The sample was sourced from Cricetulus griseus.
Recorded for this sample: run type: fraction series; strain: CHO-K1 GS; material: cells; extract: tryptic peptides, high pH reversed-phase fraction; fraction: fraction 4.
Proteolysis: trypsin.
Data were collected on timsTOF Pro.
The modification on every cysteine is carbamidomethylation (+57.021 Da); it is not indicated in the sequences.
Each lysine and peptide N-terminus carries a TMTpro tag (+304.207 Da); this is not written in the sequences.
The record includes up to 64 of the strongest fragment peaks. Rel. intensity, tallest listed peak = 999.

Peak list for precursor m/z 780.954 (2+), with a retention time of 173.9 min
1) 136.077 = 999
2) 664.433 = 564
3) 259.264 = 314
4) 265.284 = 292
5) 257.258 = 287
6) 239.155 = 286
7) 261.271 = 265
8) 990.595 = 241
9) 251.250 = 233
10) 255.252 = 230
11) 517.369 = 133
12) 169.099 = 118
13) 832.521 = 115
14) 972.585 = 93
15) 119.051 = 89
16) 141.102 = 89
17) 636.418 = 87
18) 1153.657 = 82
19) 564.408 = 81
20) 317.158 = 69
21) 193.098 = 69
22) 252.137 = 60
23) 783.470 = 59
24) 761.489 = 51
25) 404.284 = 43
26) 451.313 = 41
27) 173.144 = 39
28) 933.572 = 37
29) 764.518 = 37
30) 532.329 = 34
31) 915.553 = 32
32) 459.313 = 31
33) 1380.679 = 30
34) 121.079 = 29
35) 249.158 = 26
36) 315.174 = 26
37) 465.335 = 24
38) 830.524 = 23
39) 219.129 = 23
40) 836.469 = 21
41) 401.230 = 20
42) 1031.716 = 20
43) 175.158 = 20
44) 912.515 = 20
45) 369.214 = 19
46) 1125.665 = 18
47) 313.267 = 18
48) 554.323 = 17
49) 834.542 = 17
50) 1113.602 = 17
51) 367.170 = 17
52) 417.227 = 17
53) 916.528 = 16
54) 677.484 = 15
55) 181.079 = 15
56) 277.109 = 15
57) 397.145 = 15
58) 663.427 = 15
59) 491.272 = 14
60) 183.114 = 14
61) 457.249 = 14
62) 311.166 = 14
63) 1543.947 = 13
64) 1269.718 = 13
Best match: VLFPATGYLYL (99%)
Formula: C72[13C]7H118N12[15N]2O18
Bonds covered: 8 of 10
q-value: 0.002
Neutral mass: 1559.893 Da
Termini: one end was not made by the enzyme
Order taken from the database: L9-L11
Marked peaks: 404.284 b1, 517.369 b2, 664.433 b3, 761.489 b4, 832.521 b5, 933.572 b6, 990.595 b7, 1153.657 b8, 915.553 b6-H2O, 972.585 b7-H2O, 1125.665 a8, 141.102 PA-CO internal, 169.099 PA internal, 136.077 imm Y